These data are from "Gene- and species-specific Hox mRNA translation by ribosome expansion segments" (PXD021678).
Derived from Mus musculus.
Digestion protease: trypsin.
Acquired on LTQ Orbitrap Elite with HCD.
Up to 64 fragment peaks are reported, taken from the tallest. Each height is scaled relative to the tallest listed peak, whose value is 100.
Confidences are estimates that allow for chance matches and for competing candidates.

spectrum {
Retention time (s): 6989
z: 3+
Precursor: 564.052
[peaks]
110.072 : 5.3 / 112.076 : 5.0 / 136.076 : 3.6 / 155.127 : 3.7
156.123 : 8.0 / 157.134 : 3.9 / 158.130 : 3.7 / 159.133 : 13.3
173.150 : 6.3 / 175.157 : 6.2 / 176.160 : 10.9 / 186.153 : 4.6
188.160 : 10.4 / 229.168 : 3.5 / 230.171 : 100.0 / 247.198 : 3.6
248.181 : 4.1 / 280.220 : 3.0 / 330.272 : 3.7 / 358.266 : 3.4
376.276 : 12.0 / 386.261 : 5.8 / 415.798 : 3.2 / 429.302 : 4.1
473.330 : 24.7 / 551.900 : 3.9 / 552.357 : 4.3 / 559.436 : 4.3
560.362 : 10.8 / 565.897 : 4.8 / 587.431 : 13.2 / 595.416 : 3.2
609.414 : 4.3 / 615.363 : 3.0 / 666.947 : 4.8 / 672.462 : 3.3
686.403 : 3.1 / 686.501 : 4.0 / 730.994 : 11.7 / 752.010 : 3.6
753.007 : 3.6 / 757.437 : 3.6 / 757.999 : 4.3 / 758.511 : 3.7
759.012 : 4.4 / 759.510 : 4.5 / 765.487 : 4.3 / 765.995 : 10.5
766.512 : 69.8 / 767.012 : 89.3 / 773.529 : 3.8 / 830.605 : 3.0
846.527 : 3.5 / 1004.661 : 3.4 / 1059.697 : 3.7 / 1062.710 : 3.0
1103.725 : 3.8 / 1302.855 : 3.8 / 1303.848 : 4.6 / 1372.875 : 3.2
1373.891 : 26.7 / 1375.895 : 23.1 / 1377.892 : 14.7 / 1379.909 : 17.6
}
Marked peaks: y1 +K[+229.1629] = 376.276; y2 +P = 473.330; y3 +S = 560.362; y5 +SK[+229.1629] = 1004.661; y6 +V = 1103.725; y6^2 = 552.357; b1 +[+229.1629]-K[+229.1629] = 587.431; b2 +V = 686.501; b3 +S = 773.529; b4^2 +K[+229.1629] = 565.897; b5^2 +S = 609.414; y1-H2O = 358.266; a1 = 559.436; whole tag = 230.171
Interpretation: [+229.1629]-K[+229.1629]VSK[+229.1629]SPK[+229.1629]
P(correct): 90%
Competing matches: nothing close
PTMs: a TMT 6/10/11-plex tag on the N-terminus, a TMT 6/10/11-plex tag on K1, a TMT 6/10/11-plex tag on K4 and a TMT 6/10/11-plex tag on K7 | Intensity explained: 30% | Precursor neutral mass: 1689.134 Da | Order not shown by the fragments: none